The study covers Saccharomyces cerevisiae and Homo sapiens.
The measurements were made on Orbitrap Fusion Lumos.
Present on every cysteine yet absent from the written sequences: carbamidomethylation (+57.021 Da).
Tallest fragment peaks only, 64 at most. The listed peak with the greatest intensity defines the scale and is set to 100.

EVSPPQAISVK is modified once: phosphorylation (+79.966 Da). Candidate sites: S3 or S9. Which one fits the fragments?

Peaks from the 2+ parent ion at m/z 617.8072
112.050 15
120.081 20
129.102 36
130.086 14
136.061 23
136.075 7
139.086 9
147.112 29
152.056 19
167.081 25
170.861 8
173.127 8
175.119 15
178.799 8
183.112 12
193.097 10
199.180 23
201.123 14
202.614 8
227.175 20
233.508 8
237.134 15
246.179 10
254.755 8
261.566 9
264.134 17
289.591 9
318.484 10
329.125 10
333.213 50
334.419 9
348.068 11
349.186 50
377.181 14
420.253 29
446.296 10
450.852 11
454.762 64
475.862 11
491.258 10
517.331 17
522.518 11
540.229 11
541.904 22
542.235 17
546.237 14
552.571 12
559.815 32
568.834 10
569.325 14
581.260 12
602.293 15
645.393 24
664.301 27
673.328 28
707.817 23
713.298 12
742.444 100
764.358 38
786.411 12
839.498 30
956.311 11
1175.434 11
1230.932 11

Localization to S3 is in line with y3 at 333.213, y7 at 742.444 and y8 at 839.498; localization to S9 is not. Modified at S3: EVS[+79.9663]PPQAISVK.

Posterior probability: 0.99
Identified fragments:
* 129.10 = y1-H2O
* 130.09 = y1-NH3
* 147.11 = y1
* 201.12 = a2
* 246.18 = y2
* 333.21 = y3
* 420.25 = y8 2+
* 446.30 = y4
* 454.76 = y9-H3PO4 2+
* 517.33 = y5
* 645.39 = y6
* 742.44 = y7
* 839.50 = y8